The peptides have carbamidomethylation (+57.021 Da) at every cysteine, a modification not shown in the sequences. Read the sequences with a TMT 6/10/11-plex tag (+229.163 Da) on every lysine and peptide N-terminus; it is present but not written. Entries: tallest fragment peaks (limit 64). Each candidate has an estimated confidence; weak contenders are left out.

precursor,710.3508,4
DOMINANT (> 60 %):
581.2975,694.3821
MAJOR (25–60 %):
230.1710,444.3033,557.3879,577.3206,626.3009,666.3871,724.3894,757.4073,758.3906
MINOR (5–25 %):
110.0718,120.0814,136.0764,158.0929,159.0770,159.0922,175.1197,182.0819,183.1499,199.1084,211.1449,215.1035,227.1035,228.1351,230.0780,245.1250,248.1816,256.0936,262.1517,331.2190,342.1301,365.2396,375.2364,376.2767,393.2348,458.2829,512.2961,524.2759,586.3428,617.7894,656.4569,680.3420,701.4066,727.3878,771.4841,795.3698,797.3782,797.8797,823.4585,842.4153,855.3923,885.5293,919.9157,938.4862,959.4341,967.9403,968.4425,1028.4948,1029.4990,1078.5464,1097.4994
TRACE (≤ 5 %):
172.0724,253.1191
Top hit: no reliable match
Observed mass: 2837.374 Da

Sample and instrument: The sample comes from Mus musculus.